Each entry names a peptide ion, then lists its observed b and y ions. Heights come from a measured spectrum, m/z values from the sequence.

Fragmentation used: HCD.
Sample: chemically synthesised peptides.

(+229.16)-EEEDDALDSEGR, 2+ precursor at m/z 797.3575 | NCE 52
[
175.119: I = 69.0 [y1+]
232.140: I = 99.0 [y2+]
359.213: I = 51.0 [b1+]
361.183: I = 7.0 [y3+]
448.215: I = 82.0 [y4+]
488.255: I = 33.0 [b2+]
563.242: I = 7.0 [y5+]
617.298: I = 15.0 [b3+]
732.325: I = 38.0 [b4+]
747.363: I = 18.0 [y7+]
847.352: I = 100.0 [b5+]
918.389: I = 14.0 [b6+]
]

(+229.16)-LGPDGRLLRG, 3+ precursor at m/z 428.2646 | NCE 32
[
232.140: I = 1.0 [y2+]
307.708: I = 8.0 [y5++]
336.219: I = 100.0 [y6++]
343.254: I = 8.0 [b1+]
345.224: I = 5.0 [y3+]
400.276: I = 17.0 [b2+]
413.243: I = 3.0 [b6++]
458.309: I = 12.0 [y4+]
469.785: I = 1.0 [b7++]
470.770: I = 4.0 [y9++]
526.327: I = 2.0 [b8++]
612.355: I = 49.0 [b4+]
669.377: I = 2.0 [b5+]
]

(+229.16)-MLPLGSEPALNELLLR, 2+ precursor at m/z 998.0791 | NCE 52
[
175.119: I = 32.0 [y1+]
288.203: I = 5.0 [y2+]
361.211: I = 100.0 [b1+]
401.287: I = 2.0 [y3+]
474.295: I = 30.0 [b2+]
514.371: I = 7.0 [y4+]
571.348: I = 2.0 [b3+]
643.414: I = 1.0 [y5+]
684.432: I = 4.0 [b4+]
741.453: I = 4.0 [b5+]
828.485: I = 3.0 [b6+]
957.528: I = 4.0 [b7+]
1038.631: I = 3.0 [y9+]
]